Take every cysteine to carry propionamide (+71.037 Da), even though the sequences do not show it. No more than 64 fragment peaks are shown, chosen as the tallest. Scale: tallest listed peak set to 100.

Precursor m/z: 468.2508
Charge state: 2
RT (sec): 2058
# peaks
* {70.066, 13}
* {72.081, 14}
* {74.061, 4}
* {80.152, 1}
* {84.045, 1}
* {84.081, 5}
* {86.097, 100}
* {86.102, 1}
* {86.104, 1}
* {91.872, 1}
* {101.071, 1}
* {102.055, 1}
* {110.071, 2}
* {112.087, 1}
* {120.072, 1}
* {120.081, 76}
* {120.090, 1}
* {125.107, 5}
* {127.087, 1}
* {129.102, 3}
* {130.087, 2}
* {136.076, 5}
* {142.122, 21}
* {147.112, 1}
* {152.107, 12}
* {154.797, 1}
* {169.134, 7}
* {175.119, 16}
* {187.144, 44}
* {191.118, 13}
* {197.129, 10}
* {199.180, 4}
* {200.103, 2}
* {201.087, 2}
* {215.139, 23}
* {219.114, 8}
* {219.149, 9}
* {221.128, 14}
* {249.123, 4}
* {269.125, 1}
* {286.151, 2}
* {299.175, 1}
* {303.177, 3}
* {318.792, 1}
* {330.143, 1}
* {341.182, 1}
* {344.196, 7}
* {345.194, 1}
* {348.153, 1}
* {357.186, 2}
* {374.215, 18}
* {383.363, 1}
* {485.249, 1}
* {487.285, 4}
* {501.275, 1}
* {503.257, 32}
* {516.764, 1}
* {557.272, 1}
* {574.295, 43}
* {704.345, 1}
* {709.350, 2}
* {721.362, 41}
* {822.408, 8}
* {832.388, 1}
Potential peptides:
1) LTFAEAQR 99%
Mods: none
Theoretical neutral mass: 934.4872 Da
Precursor error: -0.2 ppm
Matched intensity: 79%
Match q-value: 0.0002
Organism: Homo sapiens
Residues whose order the peaks leave open: none
Matched peaks:
mz,ion
74.061,immonium T
84.045,immonium E-H2O
86.097,immonium L/I
101.071,immonium Q
102.055,immonium E
112.087,immonium R-NH3
120.081,immonium F
175.119,y1
187.144,a2
191.118,FA-CO internal
197.129,b2-H2O
200.103,AQ internal
201.087,AE internal
215.139,b2
219.114,FA internal
221.128,TF-CO internal
249.123,TF internal
286.151,y2-NH3
303.177,y2
330.143,FAE-H2O internal
344.196,b3-H2O
348.153,FAE internal
357.186,y3-NH3
374.215,y3
485.249,y4-H2O
503.257,y4
557.272,y5-NH3
574.295,y5
721.362,y6
822.408,y7

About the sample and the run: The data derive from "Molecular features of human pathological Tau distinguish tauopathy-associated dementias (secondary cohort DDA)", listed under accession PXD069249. Origin (species): Homo sapiens. Sample details: material: brain tissue, Brodmann area 39; extract: sarkosyl-insoluble fraction; clinical group: progressive supranuclear palsy. Protease used: trypsin. How were the spectra acquired? On Q Exactive HF, using HCD.